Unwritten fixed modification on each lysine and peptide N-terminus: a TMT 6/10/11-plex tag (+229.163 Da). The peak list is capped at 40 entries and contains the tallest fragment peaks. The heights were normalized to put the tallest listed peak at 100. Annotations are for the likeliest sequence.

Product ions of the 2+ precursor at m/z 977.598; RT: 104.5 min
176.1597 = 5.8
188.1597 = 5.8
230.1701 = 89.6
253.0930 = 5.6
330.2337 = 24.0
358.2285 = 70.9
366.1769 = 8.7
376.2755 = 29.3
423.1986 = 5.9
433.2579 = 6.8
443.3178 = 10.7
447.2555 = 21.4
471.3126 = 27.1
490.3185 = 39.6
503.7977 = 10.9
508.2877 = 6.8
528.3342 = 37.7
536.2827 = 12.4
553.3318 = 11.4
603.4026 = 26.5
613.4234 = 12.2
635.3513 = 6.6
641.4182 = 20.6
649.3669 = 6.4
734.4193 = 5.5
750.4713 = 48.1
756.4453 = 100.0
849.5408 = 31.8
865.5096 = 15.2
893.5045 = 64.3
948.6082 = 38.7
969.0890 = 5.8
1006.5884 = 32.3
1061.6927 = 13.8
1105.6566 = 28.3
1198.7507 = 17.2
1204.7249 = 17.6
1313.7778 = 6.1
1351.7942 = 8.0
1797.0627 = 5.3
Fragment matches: 756.45 -> b5, 230.17 -> intact tag, 358.23 -> b1, 893.50 -> b6, 750.47 -> y4, 490.32 -> y2, 948.61 -> y6, 528.33 -> b3, 1006.59 -> b7, 849.54 -> y5, 376.28 -> y1, 1105.66 -> b8, 471.31 -> b2, 603.40 -> y3, 330.23 -> a1, 447.26 -> b6 2+, 641.42 -> b4, 1204.72 -> b9, 1198.75 -> y8, 865.51 -> a6, 1061.69 -> y7, 613.42 -> a4, 553.33 -> b8 2+, 503.80 -> b7 2+, 443.32 -> a2, 366.18 -> internal-IDH, 1351.79 -> b10, 1313.78 -> y9, 423.20 -> internal-GIDH, 969.09 -> prec-NH3 2+, 253.09 -> internal-DH
Candidates:
#1 QIGIDHIVVFINK 0.99
Formula: C86[13C]8H154N20[15N]2O22
Monoisotopic mass: 1953.1817 Da
Share of listed intensity explained: 93%
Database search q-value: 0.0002

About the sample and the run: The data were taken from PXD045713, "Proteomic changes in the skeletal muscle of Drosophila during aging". The sample was sourced from Drosophila melanogaster. Recorded for this sample: run type: fraction series; strain: w1118; material: thorax (skeletal muscle), male; mixed conditions: age 1 week and 8 weeks; fraction: 11. The protease used was trypsin. How were the spectra acquired? On Orbitrap Fusion, using HCD.